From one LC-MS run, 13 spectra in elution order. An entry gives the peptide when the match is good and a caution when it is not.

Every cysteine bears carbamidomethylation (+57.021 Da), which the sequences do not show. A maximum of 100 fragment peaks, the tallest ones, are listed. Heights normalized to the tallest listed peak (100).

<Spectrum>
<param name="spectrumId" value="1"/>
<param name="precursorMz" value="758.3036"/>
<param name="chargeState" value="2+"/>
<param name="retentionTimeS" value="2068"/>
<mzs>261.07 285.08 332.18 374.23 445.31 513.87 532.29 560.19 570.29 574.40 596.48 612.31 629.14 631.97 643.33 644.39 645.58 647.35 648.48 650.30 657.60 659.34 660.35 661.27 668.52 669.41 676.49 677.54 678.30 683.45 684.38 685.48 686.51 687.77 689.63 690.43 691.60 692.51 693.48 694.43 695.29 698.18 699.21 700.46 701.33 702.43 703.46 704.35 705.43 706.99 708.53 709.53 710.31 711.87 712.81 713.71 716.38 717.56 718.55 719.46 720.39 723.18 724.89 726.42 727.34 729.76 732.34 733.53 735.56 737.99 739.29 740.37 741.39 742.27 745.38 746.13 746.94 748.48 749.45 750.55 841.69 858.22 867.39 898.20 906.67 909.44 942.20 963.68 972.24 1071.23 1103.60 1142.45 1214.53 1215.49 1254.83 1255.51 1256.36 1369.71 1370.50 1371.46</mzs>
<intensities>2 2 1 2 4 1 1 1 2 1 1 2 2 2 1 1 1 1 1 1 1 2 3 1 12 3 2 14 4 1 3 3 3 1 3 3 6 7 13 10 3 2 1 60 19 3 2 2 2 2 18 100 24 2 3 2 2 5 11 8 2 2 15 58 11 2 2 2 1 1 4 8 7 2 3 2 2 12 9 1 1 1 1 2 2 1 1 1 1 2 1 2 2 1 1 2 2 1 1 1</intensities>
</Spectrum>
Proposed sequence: HM[Oxidation]QM[Oxidation]SS[Phospho]QEALNK
Certainty: 0.50
Other possibilities: HM[Oxidation]QM[Oxidation]S[Phospho]SQEALNK 0.50
Neutral mass: 1514.593 Da
Peak labels (first sequence): 709.53 is parent-H3PO4^2, 445.31 is y4, 684.38 is y6-H2O, 1255.51 is b10, 1214.53 is y10-NH3, 1071.23 is b8, 1256.36 is b10 M+1, 1215.49 is y10-NH3 M+1

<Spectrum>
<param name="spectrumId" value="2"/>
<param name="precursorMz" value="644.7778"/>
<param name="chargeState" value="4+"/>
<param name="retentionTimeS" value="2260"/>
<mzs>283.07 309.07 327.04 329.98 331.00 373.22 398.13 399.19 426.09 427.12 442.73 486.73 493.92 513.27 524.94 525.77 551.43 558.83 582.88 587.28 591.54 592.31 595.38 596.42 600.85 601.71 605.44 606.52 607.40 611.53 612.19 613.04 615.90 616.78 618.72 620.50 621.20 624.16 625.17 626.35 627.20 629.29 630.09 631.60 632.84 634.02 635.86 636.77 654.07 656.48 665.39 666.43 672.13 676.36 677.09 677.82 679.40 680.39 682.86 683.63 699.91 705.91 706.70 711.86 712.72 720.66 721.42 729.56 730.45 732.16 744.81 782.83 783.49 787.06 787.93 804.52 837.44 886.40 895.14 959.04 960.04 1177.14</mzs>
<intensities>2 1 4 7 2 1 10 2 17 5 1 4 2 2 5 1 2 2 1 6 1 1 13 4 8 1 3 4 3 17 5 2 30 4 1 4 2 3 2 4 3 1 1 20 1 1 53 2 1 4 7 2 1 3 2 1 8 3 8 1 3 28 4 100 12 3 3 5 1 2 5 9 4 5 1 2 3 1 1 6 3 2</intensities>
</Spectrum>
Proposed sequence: ETNVSKEDTDQEEKAS[Phospho]NEDVTK
Certainty: 0.60
Other possibilities: ETNVSKEDTDQEEKASNEDVT[Phospho]K 0.35
Neutral mass: 2575.082 Da
Peak labels (first sequence): 711.86 is y18^3, 705.91 is b18^3 or y18-H2O^3, 426.09 is b4-H2O, 782.83 is y20^3, 600.85 is y10^2, 665.39 is y11^2, 787.06 is y13^2, 729.56 is y12^2, 327.04 is b3-H2O, 837.44 is y14^2

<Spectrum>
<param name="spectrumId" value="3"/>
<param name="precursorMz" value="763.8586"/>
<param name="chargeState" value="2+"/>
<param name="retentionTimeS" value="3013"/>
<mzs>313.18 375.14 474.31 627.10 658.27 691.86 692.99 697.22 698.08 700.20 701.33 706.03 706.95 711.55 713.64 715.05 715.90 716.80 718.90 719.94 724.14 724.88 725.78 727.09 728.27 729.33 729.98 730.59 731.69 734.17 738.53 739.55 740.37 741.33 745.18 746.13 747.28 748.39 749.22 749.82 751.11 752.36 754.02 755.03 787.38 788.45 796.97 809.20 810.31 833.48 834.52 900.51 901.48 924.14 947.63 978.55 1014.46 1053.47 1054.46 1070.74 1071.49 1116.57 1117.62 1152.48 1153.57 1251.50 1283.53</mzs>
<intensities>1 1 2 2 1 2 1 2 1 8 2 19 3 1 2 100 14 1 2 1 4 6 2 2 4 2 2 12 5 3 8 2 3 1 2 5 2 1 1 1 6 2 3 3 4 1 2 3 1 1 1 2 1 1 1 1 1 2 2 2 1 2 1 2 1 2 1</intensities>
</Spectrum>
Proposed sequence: RSS[Phospho]SELSPEVVEK
Certainty: 0.65
Other possibilities: RS[Phospho]SSELSPEVVEK 0.25; RSSS[Phospho]ELSPEVVEK 0.10
Neutral mass: 1525.703 Da
Peak labels (first sequence): 715.05 is parent-H3PO4^2, 787.38 is y7, 740.37 is b6, 809.20 is b7-H2O, 900.51 is y8, 1116.57 is y10, 1053.47 is b9, 729.33 is b7-H3PO4, 627.10 is b5, 1153.57 is b11-H3PO4, 788.45 is y7 M+1, 741.33 is b6 M+1, 313.18 is b3-H3PO4, 1117.62 is y10 M+1, 901.48 is y8 M+1

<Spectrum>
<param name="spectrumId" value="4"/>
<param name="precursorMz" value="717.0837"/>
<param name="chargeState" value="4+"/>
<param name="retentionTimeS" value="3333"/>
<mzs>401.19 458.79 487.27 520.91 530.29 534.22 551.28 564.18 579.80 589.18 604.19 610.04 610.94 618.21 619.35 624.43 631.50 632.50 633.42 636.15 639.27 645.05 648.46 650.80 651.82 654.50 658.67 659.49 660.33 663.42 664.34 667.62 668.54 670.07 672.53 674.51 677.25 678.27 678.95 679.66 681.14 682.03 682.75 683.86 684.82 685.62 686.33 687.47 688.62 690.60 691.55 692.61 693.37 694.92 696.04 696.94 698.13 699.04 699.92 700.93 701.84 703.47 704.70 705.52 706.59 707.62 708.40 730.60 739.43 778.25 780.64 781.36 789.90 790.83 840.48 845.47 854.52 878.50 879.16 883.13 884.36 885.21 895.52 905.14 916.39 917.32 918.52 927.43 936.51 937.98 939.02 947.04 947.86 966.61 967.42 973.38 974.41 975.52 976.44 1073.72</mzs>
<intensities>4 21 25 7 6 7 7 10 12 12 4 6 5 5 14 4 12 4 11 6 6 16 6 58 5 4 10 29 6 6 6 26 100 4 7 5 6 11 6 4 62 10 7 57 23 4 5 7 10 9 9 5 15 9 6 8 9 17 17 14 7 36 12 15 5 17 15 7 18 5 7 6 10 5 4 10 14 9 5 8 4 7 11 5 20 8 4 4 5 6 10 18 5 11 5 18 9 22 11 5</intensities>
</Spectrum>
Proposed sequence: LTVENS[Phospho]PKQETGITEGQGPVGEEEEK
Certainty: 0.80
Other possibilities: LT[Phospho]VENSPKQETGITEGQGPVGEEEEK 0.15
Neutral mass: 2864.306 Da
Peak labels (first sequence): 916.39 is y8, 973.38 is y9, 739.43 is b13^2, 947.04 is b17^2, 854.52 is b15^2, 966.61 is b18-H2O^2, 789.90 is b14^2, 690.60 is b13-H3PO4^2, 694.92 is y13^2, 974.41 is y9 M+1, 917.32 is y8 M+1, 534.22 is y4, 663.42 is y5

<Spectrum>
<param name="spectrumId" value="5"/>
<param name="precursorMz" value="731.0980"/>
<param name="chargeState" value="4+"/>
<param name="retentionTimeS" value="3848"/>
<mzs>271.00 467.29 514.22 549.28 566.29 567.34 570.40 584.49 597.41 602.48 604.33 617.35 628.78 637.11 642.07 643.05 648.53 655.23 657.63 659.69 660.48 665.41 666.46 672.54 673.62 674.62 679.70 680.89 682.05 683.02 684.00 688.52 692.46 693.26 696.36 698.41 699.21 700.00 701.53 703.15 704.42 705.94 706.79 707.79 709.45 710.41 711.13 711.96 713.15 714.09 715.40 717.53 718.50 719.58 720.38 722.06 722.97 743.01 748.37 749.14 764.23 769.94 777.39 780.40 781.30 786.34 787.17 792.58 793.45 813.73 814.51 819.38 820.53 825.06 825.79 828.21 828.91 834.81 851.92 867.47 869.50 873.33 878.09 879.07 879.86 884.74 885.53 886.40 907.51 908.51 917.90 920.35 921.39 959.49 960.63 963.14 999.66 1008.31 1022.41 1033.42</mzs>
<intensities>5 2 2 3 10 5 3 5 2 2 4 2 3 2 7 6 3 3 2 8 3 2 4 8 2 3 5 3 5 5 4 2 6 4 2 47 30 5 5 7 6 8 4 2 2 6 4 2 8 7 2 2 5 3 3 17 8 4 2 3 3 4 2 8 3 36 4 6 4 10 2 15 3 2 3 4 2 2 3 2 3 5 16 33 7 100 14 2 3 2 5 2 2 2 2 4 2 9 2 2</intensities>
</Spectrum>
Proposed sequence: GNVPVVLNNPYSENEQSPASGKQS[Phospho]PTK
Certainty: 0.55
Other possibilities: GNVPVVLNNPYSENEQS[Phospho]PASGKQSPTK 0.25; GNVPVVLNNPYSENEQSPAS[Phospho]GKQSPTK 0.10; GNVPVVLNNPYSENEQSPASGKQSPT[Phospho]K 0.05
Neutral mass: 2920.363 Da
Peak labels (first sequence): 884.74 is y24^3, 786.34 is y21^3, 878.09 is y16^2 or b16^2, 819.38 is y22^3, 566.29 is b6, 813.73 is b15^2 or y22-NH3^3, 1008.31 is y18^2, 672.54 is y18^3, 713.15 is y13^2, 567.34 is b6 M+1, 907.51 is b9, 467.29 is b5

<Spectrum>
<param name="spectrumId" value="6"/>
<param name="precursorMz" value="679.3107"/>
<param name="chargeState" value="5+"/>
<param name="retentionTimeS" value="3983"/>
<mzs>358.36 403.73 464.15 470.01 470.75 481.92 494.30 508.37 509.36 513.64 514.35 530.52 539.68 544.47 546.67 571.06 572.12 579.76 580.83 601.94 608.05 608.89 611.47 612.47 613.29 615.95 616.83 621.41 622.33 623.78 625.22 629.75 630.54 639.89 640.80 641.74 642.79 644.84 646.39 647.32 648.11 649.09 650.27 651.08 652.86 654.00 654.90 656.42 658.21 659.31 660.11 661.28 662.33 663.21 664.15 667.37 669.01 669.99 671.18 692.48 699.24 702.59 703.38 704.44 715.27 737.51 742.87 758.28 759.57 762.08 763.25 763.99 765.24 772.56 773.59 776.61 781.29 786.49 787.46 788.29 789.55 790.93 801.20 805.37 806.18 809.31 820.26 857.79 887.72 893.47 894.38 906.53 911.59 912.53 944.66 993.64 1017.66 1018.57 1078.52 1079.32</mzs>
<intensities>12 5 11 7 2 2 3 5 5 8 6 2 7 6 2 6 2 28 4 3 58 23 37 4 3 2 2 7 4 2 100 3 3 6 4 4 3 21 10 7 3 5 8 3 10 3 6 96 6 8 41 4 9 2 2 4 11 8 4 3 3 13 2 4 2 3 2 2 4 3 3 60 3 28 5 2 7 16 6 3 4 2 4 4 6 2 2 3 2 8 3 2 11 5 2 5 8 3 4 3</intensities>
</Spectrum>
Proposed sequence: SSS[Phospho]PTSHWKPLAPDPSDDEHDPVDSISRPR
Certainty: 0.45
Other possibilities: S[Phospho]SSPTSHWKPLAPDPSDDEHDPVDSISRPR 0.15; SSSPTS[Phospho]HWKPLAPDPSDDEHDPVDSISRPR 0.15; SS[Phospho]SPTSHWKPLAPDPSDDEHDPVDSISRPR 0.10; none of these 0.15
Neutral mass: 3391.517 Da
Peak labels (first sequence): 763.99 is b7, 608.05 is y16^3, 660.11 is parent-H3PO4^5, 772.56 is y21^3, 644.84 is b11^2, 702.59 is y19^3, 358.36 is y6^2, 911.59 is y16^2 or y8-H2O, 646.39 is y17^3, 893.47 is b24^3, 1078.52 is b9, 1079.32 is b9 M+1

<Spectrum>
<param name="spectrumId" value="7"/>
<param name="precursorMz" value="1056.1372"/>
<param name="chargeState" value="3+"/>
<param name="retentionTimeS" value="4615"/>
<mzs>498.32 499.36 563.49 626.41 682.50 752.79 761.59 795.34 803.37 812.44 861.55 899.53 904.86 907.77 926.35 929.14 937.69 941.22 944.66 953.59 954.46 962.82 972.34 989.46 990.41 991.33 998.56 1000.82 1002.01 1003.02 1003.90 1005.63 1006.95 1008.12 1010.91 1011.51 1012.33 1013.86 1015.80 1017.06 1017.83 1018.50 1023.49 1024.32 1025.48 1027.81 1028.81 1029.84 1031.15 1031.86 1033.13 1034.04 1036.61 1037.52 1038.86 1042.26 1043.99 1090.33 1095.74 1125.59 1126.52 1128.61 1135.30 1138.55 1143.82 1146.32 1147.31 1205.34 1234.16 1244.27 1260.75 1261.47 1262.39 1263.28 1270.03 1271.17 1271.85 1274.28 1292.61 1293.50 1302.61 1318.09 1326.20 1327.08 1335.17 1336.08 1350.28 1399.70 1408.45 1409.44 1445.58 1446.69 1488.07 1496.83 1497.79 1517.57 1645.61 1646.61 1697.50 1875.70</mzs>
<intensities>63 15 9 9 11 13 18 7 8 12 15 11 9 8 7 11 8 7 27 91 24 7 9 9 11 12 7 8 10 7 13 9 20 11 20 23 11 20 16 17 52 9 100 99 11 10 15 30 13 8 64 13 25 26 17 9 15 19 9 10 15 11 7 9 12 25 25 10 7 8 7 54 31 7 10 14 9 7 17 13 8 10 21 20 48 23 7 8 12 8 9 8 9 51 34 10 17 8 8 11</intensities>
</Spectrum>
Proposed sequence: WALSTEDANASDPSAEGTAS[Phospho]PESDAQPLIR
Certainty: 0.98
Matched intensity: 44% | Neutral mass: 3165.390 Da
Peak labels: 1023.49 is parent-H3PO4^3, 953.59 is y18^2, 498.32 is y4, 1261.47 is b12, 1496.83 is b29^2, 1335.17 is b26^2, 1262.39 is b12 M+1, 1147.31 is y22^2, 1146.32 is b11, 1326.20 is b26-H2O^2, 1010.91 is y19^2, 1090.33 is y21^2, 761.59 is y14^2, 1292.61 is y11, 1645.61 is b16, 861.55 is y16^2, 499.36 is y4 M+1, 1271.17 is b25^2, 1293.50 is y11 M+1, 812.44 is y7, 682.50 is y12^2, 899.53 is y8, 1125.59 is y10, 1005.63 is y20-H3PO4^2, 563.49 is y10^2, 904.86 is y17^2, 972.34 is b20-H3PO4^2, 1445.58 is b14, 626.41 is y5, 1646.61 is b16 M+1, 803.37 is b7, 937.69 is b19^2, 795.34 is y7-NH3

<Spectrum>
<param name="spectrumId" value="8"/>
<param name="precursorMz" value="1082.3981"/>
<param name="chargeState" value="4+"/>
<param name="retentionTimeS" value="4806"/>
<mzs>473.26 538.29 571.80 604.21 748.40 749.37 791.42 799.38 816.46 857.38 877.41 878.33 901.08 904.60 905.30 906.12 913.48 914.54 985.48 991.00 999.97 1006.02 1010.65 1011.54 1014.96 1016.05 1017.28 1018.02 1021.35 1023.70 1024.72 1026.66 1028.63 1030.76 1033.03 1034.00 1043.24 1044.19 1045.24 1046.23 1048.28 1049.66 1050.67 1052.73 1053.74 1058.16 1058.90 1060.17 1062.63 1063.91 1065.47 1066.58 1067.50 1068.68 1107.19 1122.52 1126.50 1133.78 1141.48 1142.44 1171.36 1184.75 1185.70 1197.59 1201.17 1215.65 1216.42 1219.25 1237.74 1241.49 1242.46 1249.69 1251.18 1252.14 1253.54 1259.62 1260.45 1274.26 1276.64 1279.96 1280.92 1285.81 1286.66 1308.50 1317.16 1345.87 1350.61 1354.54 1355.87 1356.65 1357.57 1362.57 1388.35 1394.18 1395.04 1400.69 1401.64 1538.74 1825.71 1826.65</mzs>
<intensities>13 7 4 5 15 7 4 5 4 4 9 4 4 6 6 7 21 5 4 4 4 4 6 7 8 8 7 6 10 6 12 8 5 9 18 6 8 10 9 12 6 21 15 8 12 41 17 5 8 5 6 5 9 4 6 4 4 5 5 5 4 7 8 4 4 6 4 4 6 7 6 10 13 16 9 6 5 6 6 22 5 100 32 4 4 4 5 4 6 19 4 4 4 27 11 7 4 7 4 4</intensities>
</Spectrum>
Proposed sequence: FSEMMDHMGGDEDVDLPEVDGADDDSQDS[Phospho]DDEKM[Oxidation]PDLE
Certainty: 0.60
Other possibilities: FSEMMDHM[Oxidation]GGDEDVDLPEVDGADDDSQDS[Phospho]DDEKMPDLE 0.15; FSEMMDHM[Oxidation]GGDEDVDLPEVDGADDDS[Phospho]QDSDDEKMPDLE 0.05; none of these 0.20
Neutral mass: 4325.563 Da
Peak labels (first sequence): 1285.81 is b34^3, 1058.16 is parent-H3PO4^4, 1394.18 is y37^3 or b37^3, 1058.90 is b19-H2O^2, 748.40 is y6, 473.26 is y4, 877.41 is y7, 749.37 is y6 M+1, 1259.62 is y22^2

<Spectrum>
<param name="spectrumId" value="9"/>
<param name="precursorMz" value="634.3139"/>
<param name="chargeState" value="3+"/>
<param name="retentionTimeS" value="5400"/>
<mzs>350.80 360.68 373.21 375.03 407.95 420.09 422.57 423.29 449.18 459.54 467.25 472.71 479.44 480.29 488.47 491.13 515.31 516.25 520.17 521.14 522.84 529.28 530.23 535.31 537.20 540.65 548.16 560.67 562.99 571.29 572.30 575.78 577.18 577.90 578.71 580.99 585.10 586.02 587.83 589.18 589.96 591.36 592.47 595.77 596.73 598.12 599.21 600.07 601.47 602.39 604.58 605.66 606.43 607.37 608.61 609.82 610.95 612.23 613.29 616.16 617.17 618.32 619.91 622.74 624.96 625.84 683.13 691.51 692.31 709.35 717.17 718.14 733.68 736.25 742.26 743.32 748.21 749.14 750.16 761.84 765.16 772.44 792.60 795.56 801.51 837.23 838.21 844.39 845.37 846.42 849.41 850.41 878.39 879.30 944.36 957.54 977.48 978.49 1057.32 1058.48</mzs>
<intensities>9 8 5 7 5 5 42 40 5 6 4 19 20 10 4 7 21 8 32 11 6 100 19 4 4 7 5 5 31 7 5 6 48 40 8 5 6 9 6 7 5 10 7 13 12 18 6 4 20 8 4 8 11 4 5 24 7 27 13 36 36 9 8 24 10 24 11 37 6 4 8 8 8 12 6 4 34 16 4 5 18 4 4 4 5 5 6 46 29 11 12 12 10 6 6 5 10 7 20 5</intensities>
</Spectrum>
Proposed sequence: S[Phospho]HSQDIPVIPNLFPEK
Certainty: 0.55
Other possibilities: SHS[Phospho]QDIPVIPNLFPEK 0.40
Neutral mass: 1899.920 Da
Peak labels (first sequence): 529.28 is b9^2 or y9^2, 577.18 is y10^2, 844.39 is y7, 423.29 is b7^2, 691.51 is y12^2 or b12^2, 748.21 is b6, 520.17 is y4 or b4, 1057.32 is b9, 479.44 is y8^2, 472.71 is b8^2, 765.16 is b13^2, 749.14 is b6 M+1, 878.39 is b15^2, 586.02 is b11-H3PO4^2, 944.36 is b8, 957.54 is y8, 373.21 is y3, 1058.48 is b9 M+1, 537.20 is b5-H3PO4

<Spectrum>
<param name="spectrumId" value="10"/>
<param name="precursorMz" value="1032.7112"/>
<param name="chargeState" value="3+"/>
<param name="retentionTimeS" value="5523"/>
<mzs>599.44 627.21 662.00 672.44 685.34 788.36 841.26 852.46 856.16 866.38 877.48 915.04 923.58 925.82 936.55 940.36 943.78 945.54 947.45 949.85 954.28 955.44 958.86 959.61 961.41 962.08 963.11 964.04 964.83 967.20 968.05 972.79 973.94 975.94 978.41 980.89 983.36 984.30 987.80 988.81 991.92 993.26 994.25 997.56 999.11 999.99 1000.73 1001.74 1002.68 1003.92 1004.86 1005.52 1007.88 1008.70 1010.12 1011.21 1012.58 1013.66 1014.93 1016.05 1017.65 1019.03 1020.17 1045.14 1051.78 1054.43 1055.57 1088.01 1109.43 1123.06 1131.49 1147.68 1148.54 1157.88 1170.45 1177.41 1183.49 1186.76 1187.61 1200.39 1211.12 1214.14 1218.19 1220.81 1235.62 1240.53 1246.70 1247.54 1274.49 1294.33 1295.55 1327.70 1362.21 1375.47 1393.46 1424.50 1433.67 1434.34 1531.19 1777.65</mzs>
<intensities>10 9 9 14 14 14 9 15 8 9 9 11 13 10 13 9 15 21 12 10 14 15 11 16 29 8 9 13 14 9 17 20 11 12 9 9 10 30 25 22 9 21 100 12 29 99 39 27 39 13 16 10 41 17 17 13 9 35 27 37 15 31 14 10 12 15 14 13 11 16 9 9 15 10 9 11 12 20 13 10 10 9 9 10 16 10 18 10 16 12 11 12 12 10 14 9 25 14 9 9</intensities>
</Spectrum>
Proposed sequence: GHLTSLQDAMCETMEGQLS[Phospho]S[Phospho]DPDSDPD
Certainty: 0.45
Other possibilities: GHLTSLQDAMCETMEGQLSS[Phospho]DPDS[Phospho]DPD 0.30; GHLTSLQDAMCETMEGQLS[Phospho]SDPDS[Phospho]DPD 0.15
Neutral mass: 3095.112 Da
Peak labels (first sequence): 999.99 is parent-H3PO4^3, 1433.67 is b25^2, 945.54 is b17^2, 852.46 is b8, 1054.43 is b10, 672.44 is b12^2, 788.36 is b14^2, 923.58 is b9, 1109.43 is y10-H3PO4, 627.21 is y6-H2O

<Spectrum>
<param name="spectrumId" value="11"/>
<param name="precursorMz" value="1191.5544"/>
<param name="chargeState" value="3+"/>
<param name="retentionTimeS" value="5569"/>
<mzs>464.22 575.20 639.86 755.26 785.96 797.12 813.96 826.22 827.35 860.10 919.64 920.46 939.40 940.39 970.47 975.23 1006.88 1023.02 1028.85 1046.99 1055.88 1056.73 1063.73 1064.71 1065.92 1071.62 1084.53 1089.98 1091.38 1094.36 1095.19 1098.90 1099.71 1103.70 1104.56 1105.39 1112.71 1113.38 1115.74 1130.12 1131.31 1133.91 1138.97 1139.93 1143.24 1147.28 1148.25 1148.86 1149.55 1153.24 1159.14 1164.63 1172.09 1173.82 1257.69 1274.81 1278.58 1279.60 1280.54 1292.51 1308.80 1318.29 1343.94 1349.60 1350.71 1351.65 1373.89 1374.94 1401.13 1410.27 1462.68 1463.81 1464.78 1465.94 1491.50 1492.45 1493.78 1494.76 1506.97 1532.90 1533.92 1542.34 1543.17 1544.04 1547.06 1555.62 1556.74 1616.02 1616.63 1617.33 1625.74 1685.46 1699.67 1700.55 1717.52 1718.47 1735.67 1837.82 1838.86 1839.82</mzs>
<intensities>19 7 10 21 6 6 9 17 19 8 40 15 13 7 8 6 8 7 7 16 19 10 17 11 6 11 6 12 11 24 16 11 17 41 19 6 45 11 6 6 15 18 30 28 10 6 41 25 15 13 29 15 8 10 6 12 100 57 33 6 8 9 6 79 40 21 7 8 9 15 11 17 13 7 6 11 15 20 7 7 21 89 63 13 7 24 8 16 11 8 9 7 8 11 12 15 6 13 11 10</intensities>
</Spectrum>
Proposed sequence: ENVFPGS[Phospho]TTRTFCGTPDYIAPEIIAYQPYGK
Certainty: 0.55
Other possibilities: ENVFPGSTT[Phospho]RTFCGTPDYIAPEIIAYQPYGK 0.15; ENVFPGST[Phospho]TRTFCGTPDYIAPEIIAYQPYGK 0.10; ENVFPGSTTRTFCGT[Phospho]PDYIAPEIIAYQPYGK 0.10
Neutral mass: 3571.641 Da
Peak labels (first sequence): 1278.58 is y11, 1542.34 is y27^2, 1349.60 is y12, 1279.60 is y11 M+1, 1112.71 is b19^2, 1148.25 is b20^2, 1350.71 is y12 M+1, 919.64 is y16^2, 1138.97 is b20-H2O^2, 1159.14 is parent-H3PO4^3, 1555.62 is b27^2, 755.26 is y6, 1055.88 is b18^2, 464.22 is y4, 826.22 is y7, 1063.73 is b19-H3PO4^2, 1616.02 is y28^2 or y29-H3PO4^2, 1046.99 is b18-H2O^2, 1493.78 is y26^2, 1837.82 is y16, 939.40 is y8, 1838.86 is y16 M+1, 1098.90 is b20-H3PO4^2, 1462.68 is y13, 639.86 is y11^2, 1625.74 is y14, 970.47 is y17^2, 1006.88 is b18-H3PO4^2, 575.20 is y5-NH3, 940.39 is y8 M+1, 1685.46 is b29^2, 1147.28 is b21-H3PO4^2, 1735.67 is b15

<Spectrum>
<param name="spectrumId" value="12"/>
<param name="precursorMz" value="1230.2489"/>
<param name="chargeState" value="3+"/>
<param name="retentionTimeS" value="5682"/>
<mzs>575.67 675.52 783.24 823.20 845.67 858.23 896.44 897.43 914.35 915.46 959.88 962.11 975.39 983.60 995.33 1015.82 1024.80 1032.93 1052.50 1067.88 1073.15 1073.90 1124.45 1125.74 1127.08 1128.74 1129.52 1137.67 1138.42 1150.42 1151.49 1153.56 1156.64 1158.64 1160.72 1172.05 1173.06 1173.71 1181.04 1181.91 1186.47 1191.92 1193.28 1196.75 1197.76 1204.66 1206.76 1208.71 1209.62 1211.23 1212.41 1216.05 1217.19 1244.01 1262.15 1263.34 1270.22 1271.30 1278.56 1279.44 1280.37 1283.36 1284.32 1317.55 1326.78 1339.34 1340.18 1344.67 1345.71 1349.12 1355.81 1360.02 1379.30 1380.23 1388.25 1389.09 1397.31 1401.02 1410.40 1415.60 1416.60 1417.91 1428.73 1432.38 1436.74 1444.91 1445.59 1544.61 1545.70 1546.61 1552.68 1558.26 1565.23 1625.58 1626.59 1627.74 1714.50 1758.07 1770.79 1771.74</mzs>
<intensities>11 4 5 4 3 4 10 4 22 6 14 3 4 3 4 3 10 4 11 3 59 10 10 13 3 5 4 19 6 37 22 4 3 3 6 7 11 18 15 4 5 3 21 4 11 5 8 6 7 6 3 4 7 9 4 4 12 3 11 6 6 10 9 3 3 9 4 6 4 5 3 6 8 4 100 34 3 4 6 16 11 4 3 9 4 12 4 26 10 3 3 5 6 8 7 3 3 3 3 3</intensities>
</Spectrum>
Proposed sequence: EGSLGDELLPLGYAEPEPQEGASAGAPS[Phospho]PTLELASR
Certainty: 0.50
Other possibilities: EGSLGDELLPLGYAEPEPQEGASAGAPSPTLELAS[Phospho]R 0.30; EGSLGDELLPLGYAEPEPQEGASAGAPSPT[Phospho]LELASR 0.05
Neutral mass: 3687.725 Da
Peak labels (first sequence): 1388.25 is y27^2, 1073.15 is y21^2, 1150.42 is y10, 1544.61 is b15, 914.35 is b9, 1151.49 is y10 M+1, 1137.67 is y22^2, 1415.60 is b14, 959.88 is y19^2, 1270.22 is b26^2, 1444.91 is y28^2, 1197.76 is parent-H3PO4^3, 1278.56 is y12, 575.67 is y10^2, 1173.06 is y23^2, 1416.60 is b14 M+1, 1052.50 is y10-H3PO4, 1283.36 is y25^2, 1124.45 is b11, 1024.80 is y20^2, 896.44 is b9-H2O, 1545.70 is b15 M+1, 1339.34 is y27-H3PO4^2 or y26^2, 1344.67 is b13, 1279.44 is y12 M+1, 915.46 is b9 M+1, 1345.71 is b13 M+1, 897.43 is b9-H2O M+1, 975.39 is y20-H3PO4^2, 1771.74 is b17 M+1, 1127.08 is b22^2, 1770.79 is b17

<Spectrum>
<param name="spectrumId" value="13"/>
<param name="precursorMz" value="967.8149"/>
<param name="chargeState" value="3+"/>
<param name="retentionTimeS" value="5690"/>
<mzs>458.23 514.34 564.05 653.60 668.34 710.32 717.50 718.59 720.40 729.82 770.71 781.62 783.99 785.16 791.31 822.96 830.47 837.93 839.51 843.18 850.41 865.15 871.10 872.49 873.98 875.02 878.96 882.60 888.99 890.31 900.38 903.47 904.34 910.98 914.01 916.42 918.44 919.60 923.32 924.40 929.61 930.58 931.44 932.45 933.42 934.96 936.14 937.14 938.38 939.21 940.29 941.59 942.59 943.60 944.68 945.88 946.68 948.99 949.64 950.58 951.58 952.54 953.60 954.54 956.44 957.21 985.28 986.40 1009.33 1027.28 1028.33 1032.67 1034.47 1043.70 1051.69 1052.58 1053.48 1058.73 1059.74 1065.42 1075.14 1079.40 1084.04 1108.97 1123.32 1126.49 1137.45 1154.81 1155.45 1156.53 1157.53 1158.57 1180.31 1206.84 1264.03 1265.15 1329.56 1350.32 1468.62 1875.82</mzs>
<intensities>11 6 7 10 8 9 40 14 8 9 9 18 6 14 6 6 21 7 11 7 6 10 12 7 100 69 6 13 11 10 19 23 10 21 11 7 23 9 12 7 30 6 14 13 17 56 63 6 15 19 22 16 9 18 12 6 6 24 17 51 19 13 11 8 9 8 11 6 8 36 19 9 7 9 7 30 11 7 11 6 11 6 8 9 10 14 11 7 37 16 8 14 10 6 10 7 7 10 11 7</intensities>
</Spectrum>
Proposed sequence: ETEALLQSIGISPEPPLVPTPM[Oxidation]S[Phospho]PSSK
Certainty: 0.50
Other possibilities: ETEALLQSIGISPEPPLVPT[Phospho]PM[Oxidation]SPSSK 0.25; ETEALLQSIGISPEPPLVPTPM[Oxidation]SPS[Phospho]SK 0.10; ETEALLQSIGISPEPPLVPTPM[Oxidation]SPSS[Phospho]K 0.05
Neutral mass: 2900.423 Da
Peak labels (first sequence): 873.98 is y16^2, 934.96 is parent-H3PO4^3, 717.50 is y13^2, 1155.45 is b11, 1027.28 is y9, 830.47 is y15^2, 1028.33 is y9 M+1, 781.62 is y15-H3PO4^2 or y14^2, 1156.53 is b11 M+1, 938.38 is b18^2, 1126.49 is y10, 1468.62 is b14, 1123.32 is y21^2, 1009.33 is y9-H2O, 668.34 is y13-H3PO4^2, 1329.56 is b26-H3PO4^2, 872.49 is b8, 564.05 is y10^2, 822.96 is b16-H2O^2, 514.34 is y9^2

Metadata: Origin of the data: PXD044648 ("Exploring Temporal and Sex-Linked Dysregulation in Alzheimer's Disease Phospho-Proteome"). Species: Mus musculus. The sample: material: hippocampus; time: 9 months of age; extract: TiO2-enriched phosphopeptides. The enzyme used for digestion was trypsin. The instrument in this experiment was LTQ Orbitrap Elite; ions were fragmented by CID. Fragment masses are of low resolution, good to about 0.5 m/z.